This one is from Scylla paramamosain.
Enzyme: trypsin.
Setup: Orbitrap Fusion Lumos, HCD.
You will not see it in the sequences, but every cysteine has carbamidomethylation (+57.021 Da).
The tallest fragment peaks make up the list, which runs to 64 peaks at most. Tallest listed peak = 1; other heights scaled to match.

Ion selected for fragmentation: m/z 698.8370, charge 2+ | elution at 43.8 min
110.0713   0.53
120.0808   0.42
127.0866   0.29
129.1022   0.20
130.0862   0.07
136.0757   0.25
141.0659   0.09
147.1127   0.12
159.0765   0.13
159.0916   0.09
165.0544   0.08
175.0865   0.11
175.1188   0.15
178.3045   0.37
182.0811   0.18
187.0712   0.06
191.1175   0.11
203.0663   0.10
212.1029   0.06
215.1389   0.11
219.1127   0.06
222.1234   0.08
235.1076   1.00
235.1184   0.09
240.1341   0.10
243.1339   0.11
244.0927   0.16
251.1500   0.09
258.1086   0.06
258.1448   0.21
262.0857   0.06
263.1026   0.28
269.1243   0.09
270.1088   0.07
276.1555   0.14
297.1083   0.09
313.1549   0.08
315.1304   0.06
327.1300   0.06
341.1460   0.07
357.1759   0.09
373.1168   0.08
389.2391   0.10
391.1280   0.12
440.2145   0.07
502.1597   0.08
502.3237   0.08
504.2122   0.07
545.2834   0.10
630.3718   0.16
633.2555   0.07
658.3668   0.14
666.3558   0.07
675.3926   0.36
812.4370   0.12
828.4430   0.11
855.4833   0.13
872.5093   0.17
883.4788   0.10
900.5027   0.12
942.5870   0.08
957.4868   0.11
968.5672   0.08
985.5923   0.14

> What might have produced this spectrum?
#1 DFLEM(ox)NELIEK, 99%

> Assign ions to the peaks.
120.0808: imm F
129.1022: y1-H2O
130.0862: y1-NH3
147.1127: y1
235.1076: a2
258.1448: y2-H2O
263.1026: b2
276.1555: y2
357.1759: internal NEL
373.1168: internal EM(ox)N-H2O
389.2391: y3
391.1280: internal EM(ox)N
502.3237: y4
504.2122: internal LEM(ox)N
828.4430: y7-CH4SO
957.4868: y8-CH4SO

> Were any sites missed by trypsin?
The peptide contains none.

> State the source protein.
Glutathione peroxidase (G3LVK2), residues 46 to 56.

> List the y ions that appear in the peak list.
y1, y2, y3 and y4.

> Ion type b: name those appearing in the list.
b2.